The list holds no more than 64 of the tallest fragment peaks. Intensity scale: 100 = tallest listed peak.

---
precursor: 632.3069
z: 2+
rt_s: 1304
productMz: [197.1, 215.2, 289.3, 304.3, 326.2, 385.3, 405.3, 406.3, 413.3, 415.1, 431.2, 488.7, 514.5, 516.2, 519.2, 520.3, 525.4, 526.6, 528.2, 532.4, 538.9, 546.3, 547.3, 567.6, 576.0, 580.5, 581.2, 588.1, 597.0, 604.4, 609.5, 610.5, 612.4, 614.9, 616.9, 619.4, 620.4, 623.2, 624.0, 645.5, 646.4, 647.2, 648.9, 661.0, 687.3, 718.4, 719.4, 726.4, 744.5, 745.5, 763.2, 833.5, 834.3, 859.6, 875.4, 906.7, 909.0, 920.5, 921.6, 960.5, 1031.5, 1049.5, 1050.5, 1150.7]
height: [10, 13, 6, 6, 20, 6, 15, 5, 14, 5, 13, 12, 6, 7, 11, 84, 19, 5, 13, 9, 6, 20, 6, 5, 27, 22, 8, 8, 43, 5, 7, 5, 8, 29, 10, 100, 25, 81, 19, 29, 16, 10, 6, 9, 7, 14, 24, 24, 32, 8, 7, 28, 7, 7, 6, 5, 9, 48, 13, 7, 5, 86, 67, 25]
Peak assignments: 619.4: y5; 1049.5: y9; 520.3: y4; 623.2: precursor-18^2; 1050.5: y9 13C; 920.5: y8; 744.5: b7; 645.5: b6; 833.5: y7; 576.0: y10^2; 1150.7: y10; 620.4: y5 13C; 726.4: b7-18; 326.2: b3-18; 546.3: b5; 525.4: y9^2; 646.4: b6 13C; 405.3: y3; 413.3: b4-18; 718.4: y6; 921.6: y8 13C; 215.2: b2; 431.2: b4; 528.2: b5-18; 197.1: b2-18; 745.5: b7 13C; 834.3: y7 13C; 960.5: b9; 304.3: y2; 547.3: b5 13C; 1031.5: y9-18; 406.3: y3 13C
Likeliest peptide: ITESDVVDTER, 0.99
Formula: C51H86N14O23; Theoretical neutral mass: 1262.5990 Da; Error: +0.2 ppm; Bond coverage: 9 of 10; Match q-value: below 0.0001; Organism: Eubacterium limosum; Measured neutral mass: 1262.599 Da

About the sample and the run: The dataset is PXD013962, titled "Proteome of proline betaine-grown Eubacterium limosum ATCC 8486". Species of origin: Eubacterium limosum. Experimental condition: strain: ATCC 8486; material: cells; medium: defined medium with 50 mM proline betaine; treatment: growth substrate proline betaine. The peptides come from proteins digested with trypsin. Instrument = Orbitrap Fusion. MS2 resolution: low (0.5 m/z tolerance).